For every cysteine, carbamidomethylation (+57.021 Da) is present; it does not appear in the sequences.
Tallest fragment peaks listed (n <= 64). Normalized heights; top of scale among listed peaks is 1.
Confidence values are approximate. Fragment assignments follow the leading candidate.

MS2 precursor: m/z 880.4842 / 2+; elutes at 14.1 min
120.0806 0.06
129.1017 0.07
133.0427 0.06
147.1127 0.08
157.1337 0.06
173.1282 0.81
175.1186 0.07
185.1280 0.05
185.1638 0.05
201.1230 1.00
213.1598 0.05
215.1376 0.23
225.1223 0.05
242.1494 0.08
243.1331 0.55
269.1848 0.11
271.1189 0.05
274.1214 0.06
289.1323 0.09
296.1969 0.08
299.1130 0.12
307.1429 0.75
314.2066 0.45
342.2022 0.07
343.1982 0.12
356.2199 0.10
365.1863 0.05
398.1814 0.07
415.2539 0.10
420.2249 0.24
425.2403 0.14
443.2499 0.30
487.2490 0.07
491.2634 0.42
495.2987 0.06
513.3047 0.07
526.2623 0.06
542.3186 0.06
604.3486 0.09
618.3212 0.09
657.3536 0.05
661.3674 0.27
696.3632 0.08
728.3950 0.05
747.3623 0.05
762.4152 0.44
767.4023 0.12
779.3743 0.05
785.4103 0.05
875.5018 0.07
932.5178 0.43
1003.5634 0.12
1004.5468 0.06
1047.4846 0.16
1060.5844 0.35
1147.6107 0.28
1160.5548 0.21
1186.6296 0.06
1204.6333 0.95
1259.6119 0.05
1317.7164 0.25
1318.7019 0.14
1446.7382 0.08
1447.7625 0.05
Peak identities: 147.1127 (y1+ +K); 307.1429 (y2+ +C); 420.2249 (y3+ +I); 491.2634 (y4+ +A); 604.3486 (y5+ +L); 661.3674 (y6+ +G); 762.4152 (y7+ +T); 875.5018 (y8+ +L); 932.5178 (y9+ +G); 1003.5634 (y10+ +A); 1060.5844 (y11+ +G); 1147.6107 (y12+ +S); 1204.6333 (y13+ +G); 1317.7164 (y14+ +L); 201.1230 (b2+ +TV); 314.2066 (b3+ +L); 443.2499 (b4+ +E); 129.1017 (y1-H2O+); 289.1323 (y2-H2O+); 1186.6296 (y13-H2O+); 296.1969 (b3-H2O+); 425.2403 (b4-H2O+); 173.1282 (a2+); 415.2539 (a4+); 157.1337 (internal-LA-CO); 185.1280 (internal-LA); 185.1638 (internal-VL-CO); 213.1598 (internal-VL); 215.1376 (internal-LT); 225.1223 (internal-LE-H2O); 242.1494 (internal-AGL); 243.1331 (internal-LE); 274.1214 (internal-IC); 342.2022 (internal-VLE); 343.1982 (internal-AGLT); 356.2199 (internal-LEL); 133.0427 (imm C(cam))
Proposed sequence: TVLELGSGAGLTGLAICK, 0.99
Modifications: only the fixed ones
Molecular formula: C76H134N20O25S
Calculated mass: 1758.9550 Da
Error: -0.6 ppm
Intensity explained: 82%
Backbone bonds with an ion: 16 of 17
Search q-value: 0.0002
Measured neutral mass: 1758.954 Da

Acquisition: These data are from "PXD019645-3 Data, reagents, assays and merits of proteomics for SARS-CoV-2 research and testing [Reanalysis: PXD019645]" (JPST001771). Digest: trypsin. Analysis was carried out on Orbitrap Fusion Lumos.